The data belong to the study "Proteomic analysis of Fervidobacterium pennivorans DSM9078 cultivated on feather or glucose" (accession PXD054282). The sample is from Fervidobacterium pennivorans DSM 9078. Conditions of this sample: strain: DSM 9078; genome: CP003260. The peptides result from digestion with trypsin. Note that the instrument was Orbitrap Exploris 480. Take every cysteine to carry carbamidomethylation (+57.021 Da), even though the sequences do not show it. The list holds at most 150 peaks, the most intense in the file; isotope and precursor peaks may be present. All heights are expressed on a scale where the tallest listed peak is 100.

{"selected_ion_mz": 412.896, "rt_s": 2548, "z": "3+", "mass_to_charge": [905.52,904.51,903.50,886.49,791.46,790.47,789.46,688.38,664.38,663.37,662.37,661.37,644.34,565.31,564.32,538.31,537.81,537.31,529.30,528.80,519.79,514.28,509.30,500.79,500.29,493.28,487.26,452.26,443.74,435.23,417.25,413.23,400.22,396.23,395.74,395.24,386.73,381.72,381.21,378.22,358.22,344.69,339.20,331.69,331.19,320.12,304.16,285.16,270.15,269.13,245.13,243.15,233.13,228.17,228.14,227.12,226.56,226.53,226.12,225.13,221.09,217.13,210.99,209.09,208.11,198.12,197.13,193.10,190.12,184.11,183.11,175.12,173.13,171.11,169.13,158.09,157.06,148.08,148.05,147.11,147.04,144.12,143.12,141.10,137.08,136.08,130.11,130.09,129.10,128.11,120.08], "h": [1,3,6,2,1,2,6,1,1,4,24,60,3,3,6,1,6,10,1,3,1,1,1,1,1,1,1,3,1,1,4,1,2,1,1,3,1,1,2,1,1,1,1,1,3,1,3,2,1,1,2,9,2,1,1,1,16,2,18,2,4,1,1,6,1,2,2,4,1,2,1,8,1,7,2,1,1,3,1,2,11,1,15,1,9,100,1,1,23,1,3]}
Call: YGLNKPFIER
Reliability: 99%
Mods: none | Explained intensity: 73% | Cleavages seen: 9 of 9 | Protein match: ABC-type dipeptide/oligopeptide/nickel transport system, permease component (Ferpe_0613, H9UB50) | Location: 60-69 | Species: Fervidobacterium pennivorans | Stretches of unproven order: none
Fragment annotation:
120.08,F immonium
136.08,Y immonium
137.08,Y immonium iso1
143.12,internal-GL-CO
144.12,internal-GL-CO iso1
158.09,y1-NH3
171.11,internal-GL
175.12,y1
193.10,a2
217.13,internal-PF-CO
221.09,b2
228.14,internal-LN
243.15,internal-NK
245.13,internal-PF
285.16,internal-GLN
304.16,y2
331.19,y5^2
331.69,y5^2 iso1
358.22,internal-PFI
386.73,y6-NH3^2
395.24,y6^2
395.74,y6^2 iso1
400.22,y3-NH3
417.25,y3
443.74,y7-NH3^2
452.26,y7^2
500.29,y8-NH3^2
500.79,y8-NH3^2 iso1
528.80,y9-NH3^2
529.30,y9-NH3^2 iso1
537.31,y9^2
537.81,y9^2 iso1
538.31,y9^2 iso2
564.32,y4
644.34,y5-NH3
661.37,y5
662.37,y5 iso1
663.37,y5 iso2
664.38,y5 iso3
789.46,y6
790.47,y6 iso1
886.49,y7-NH3
903.50,y7
904.51,y7 iso1
905.52,y7 iso2